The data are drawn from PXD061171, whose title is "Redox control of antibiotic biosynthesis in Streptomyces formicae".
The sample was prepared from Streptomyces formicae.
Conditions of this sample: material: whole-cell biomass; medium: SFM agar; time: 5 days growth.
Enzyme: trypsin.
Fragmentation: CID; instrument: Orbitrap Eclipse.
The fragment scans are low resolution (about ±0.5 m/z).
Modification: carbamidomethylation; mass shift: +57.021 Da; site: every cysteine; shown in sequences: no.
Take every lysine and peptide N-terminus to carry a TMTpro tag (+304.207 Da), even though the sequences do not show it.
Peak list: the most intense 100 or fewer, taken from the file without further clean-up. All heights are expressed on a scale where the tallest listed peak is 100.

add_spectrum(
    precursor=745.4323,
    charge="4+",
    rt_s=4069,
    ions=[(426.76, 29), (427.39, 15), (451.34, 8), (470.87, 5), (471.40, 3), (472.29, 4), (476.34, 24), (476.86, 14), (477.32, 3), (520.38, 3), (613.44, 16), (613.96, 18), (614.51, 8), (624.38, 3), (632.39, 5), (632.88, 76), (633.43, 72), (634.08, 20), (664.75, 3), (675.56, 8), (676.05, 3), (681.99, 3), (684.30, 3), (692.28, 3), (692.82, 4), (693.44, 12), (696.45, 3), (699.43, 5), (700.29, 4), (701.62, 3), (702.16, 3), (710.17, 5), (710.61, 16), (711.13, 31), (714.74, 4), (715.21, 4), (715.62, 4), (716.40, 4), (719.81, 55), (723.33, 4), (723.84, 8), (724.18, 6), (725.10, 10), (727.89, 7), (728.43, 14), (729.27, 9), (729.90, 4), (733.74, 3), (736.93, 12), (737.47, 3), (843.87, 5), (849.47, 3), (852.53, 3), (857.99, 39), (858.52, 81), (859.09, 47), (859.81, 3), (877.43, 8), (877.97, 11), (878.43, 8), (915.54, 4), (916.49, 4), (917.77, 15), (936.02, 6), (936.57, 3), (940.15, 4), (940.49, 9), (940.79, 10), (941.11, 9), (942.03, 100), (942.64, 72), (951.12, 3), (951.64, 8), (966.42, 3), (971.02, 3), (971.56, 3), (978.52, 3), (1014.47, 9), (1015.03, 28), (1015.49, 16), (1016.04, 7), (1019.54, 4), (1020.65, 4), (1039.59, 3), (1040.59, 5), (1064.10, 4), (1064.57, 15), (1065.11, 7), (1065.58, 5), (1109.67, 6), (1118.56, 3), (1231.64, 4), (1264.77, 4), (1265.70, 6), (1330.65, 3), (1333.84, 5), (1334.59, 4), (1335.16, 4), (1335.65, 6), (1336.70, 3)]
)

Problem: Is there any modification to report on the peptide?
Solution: None to report.

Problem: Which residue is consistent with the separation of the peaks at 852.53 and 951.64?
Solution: The distance between the peaks is 99.11, which fits the residue mass of valine (V), 99.07.

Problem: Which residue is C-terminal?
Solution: K, that is, lysine.

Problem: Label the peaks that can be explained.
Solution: b2(2+) at 426.76; y1 at 451.34; b3(2+) at 476.34; y5(2+) at 613.44; b6(2+) at 632.88; y8(2+) at 728.43; b1 at 737.47; b2 at 852.53; y10(2+) at 857.99; b11(2+) at 877.97; y11(2+) at 915.54; y3 at 940.79; b3 at 951.64; y13(2+) at 1015.03; y14(2+) at 1064.57

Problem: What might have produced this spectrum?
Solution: KDVPTDPYGGDWVGKK
Chance of being right: 99%

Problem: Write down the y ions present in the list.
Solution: y1, y3, y5, y8, y10, y11, y13 and y14.